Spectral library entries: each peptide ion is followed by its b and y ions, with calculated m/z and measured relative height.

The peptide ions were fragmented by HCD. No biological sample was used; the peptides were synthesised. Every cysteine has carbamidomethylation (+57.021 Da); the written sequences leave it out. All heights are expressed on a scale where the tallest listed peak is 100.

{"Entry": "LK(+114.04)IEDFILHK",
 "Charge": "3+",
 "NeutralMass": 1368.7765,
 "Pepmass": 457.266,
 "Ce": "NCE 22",
 "peak_list": {"147.1128": [13, "y(1)"], "199.1315": [3, "y(3)(2+)"], "255.6736": [20, "y(4)(2+)"], "284.1717": [21, "y(2)"], "299.6816": [6, "b(4)(2+)"], "329.2078": [99, "y(5)(2+)"], "356.2292": [25, "b(2)"], "357.1951": [15, "b(5)(2+)"], "386.7213": [22, "y(6)(2+)"], "397.2558": [100, "y(3)"], "430.7292": [12, "b(6)(2+)"], "469.3133": [13, "b(3)"], "487.2713": [5, "b(7)(2+)"], "507.7846": [59, "y(8)(2+)"], "510.3398": [59, "y(4)"], "598.3559": [12, "b(4)"], "612.3428": [12, "b(9)(2+)"], "628.8535": [43, "y(9)(2+)"], "657.4083": [18, "y(5)"], "713.3828": [56, "b(5)"], "772.4352": [15, "y(6)"], "860.4512": [46, "b(6)"], "901.4778": [5, "y(7)"], "973.5353": [5, "b(7)"], "1014.5618": [2, "y(8)"], "1086.6194": [3, "b(8)"]}}

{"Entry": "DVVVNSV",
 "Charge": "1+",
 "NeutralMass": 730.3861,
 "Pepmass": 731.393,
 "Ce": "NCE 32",
 "peak_list": {"205.1183": [9, "y(2)"], "215.1026": [80, "b(2)"], "314.1711": [100, "b(3)"], "319.1612": [9, "y(3)"], "413.2395": [10, "b(4)"], "418.2296": [3, "y(4)"], "527.2824": [2, "b(5)"], "614.3144": [2, "b(6)"]}}

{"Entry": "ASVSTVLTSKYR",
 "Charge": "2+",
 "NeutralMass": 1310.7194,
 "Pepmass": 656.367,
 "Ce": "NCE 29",
 "peak_list": {"159.0764": [15, "b(2)"], "175.1190": [9, "y(1)"], "258.1448": [9, "b(3)"], "338.1823": [9, "y(2)"], "345.1768": [13, "b(4)"], "384.2242": [4, "y(6)(2+)"], "433.7584": [6, "y(7)(2+)"], "446.2245": [6, "b(5)"], "466.2773": [8, "y(3)"], "484.2822": [17, "y(8)(2+)"], "527.7982": [60, "y(9)(2+)"], "545.2930": [6, "b(6)"], "553.3093": [25, "y(4)"], "577.3324": [46, "y(10)(2+)"], "620.8484": [26, "y(11)(2+)"], "654.3569": [68, "y(5)"], "658.3770": [2, "b(7)"], "759.4247": [1, "b(8)"], "767.4410": [100, "y(6)"], "866.5094": [49, "y(7)"], "967.5571": [40, "y(8)"], "1054.5891": [67, "y(9)"], "1137.6150": [1, "b(11)"], "1153.6576": [6, "y(10)"]}}

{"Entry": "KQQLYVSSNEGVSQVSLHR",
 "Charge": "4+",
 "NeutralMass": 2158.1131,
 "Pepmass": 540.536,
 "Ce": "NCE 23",
 "peak_list": {"312.1779": [3, "y(2)"], "331.1870": [12, "b(5)(2+)"], "380.7213": [6, "b(6)(2+)"], "385.2194": [5, "b(3)"], "409.2143": [4, "y(11)(3+)"], "413.7301": [9, "y(7)(2+)"], "424.2372": [6, "b(7)(2+)"], "425.2619": [3, "y(3)"], "438.2250": [3, "y(12)(3+)"], "463.2643": [1, "y(8)(2+)"], "467.2357": [7, "y(13)(3+)"], "491.7751": [26, "y(9)(2+)"], "498.3035": [40, "b(4)"], "500.2585": [6, "y(14)(3+)"], "512.2939": [11, "y(4)"], "524.7747": [3, "b(9)(2+)"], "556.2964": [12, "y(10)(2+)"], "589.2960": [4, "b(10)(2+)"], "611.3624": [4, "y(5)"], "613.3178": [23, "y(11)(2+)"], "656.8339": [30, "y(12)(2+)"], "661.3668": [59, "b(5)"], "700.3499": [100, "y(13)(2+)"], "739.4210": [2, "y(6)"], "749.8840": [35, "y(14)(2+)"], "760.4352": [20, "b(6)"], "826.4530": [10, "y(7)"], "831.4157": [4, "y(15)(2+)"], "847.4672": [4, "b(7)"], "934.4993": [1, "b(8)"], "982.5428": [3, "y(9)"]}}

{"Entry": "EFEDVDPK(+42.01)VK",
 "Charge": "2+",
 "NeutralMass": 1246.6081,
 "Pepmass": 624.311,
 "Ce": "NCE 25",
 "peak_list": {"147.1128": [14, "y(1)"], "246.1812": [6, "y(2)"], "277.1183": [23, "b(2)"], "364.2211": [2, "y(6)(2+)"], "406.1609": [6, "b(3)"], "416.2867": [3, "y(3)"], "486.2558": [6, "y(8)(2+)"], "513.3395": [100, "y(4)"], "521.1878": [6, "b(4)"], "559.7900": [5, "y(9)(2+)"], "620.2562": [4, "b(5)"], "628.3665": [95, "y(5)"], "727.4349": [33, "y(6)"], "735.2832": [3, "b(6)"], "842.4618": [64, "y(7)"], "971.5044": [53, "y(8)"], "1101.5099": [3, "b(9)"]}}